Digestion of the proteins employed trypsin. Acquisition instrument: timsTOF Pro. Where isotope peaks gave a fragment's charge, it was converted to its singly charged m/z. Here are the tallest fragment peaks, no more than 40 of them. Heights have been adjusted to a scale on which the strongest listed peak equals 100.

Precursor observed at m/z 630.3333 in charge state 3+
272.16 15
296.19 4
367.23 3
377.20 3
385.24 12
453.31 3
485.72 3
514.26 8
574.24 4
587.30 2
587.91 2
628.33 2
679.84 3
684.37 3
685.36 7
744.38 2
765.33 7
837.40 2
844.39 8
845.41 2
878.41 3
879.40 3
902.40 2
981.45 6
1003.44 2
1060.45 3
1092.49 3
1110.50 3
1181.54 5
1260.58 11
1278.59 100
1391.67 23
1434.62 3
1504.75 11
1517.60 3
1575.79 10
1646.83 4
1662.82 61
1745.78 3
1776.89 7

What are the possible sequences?
LLSALLPAEHC(cam)GIHTGSL, high

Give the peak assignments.
int LSA (272.16), b4-H2O (367.23), y4 (377.20), b4 (385.24), y5 (514.26), y7 (684.37), y8 (844.39), y9 (981.45), y10-H2O (1092.49), y10 (1110.50), y11 (1181.54), y12-H2O (1260.58), y12 (1278.59), y13 (1391.67), y14 (1504.75), y15 (1575.79), y16 (1662.82)

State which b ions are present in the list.
b4.

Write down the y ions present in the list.
y4, y5, y7, y8, y9, y10, y11, y12, y13, y14, y15 and y16.

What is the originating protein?
Serine (or cysteine) peptidase inhibitor, clade A (alpha-1 antiproteinase, antitrypsin), member 16 (Serpina16, D3Z660), residues 116 to 133.